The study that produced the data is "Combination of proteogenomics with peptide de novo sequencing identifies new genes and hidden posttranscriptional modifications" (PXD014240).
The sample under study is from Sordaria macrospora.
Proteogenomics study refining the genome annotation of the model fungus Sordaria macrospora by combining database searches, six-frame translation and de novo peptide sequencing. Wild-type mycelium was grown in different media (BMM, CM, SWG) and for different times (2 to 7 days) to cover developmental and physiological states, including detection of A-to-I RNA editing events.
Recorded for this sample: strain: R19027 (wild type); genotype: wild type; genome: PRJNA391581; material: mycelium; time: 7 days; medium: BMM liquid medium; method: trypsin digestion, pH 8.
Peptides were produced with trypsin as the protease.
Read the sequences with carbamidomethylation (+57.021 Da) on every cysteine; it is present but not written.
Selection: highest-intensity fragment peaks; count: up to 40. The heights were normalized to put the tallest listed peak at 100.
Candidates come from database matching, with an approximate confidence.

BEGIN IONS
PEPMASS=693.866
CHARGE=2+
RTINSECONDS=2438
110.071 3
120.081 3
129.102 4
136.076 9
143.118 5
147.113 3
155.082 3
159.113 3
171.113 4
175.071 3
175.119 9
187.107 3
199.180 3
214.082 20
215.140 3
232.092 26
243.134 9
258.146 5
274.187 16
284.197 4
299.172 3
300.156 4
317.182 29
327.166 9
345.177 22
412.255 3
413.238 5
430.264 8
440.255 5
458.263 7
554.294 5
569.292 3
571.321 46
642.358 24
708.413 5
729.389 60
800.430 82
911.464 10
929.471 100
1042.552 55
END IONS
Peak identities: 175.119 [y1 +R], 274.187 [y2 +V], 571.321 [y5 +PAE], 642.358 [y6 +A], 729.389 [y7 +S], 800.430 [y8 +A], 929.471 [y9 +E], 1042.552 [y10 +L], 175.071 [b2 +SS], 232.092 [b3 +G], 345.177 [b4 +L], 458.263 [b5 +L], 554.294 [y5-NH3], 911.464 [y9-H2O], 214.082 [b3-H2O], 327.166 [b4-H2O], 440.255 [b5-H2O], 569.292 [b6-H2O], 317.182 [a4], 430.264 [a5], 143.118 [int. GL-CO], 171.113 [int. GL], 215.140 [int. LE-CO], 243.134 [int. LE], 258.146 [int. SGL], 284.197 [int. GLL], 300.156 [int. AEV], 413.238 [int. GLLE]
Possible peptides:
- SSGLLEASAPAEVR (almost certain, 99%)
Molecular formula: C58H99N17O22
Calculated mass: 1385.7151 Da
Intensity explained: 93%
From protein: Uncharacterized protein (SMACR_03998, A0A8S8ZPC9)
Measured neutral mass: 1385.717 Da
Residues whose order the peaks leave open: P10-E12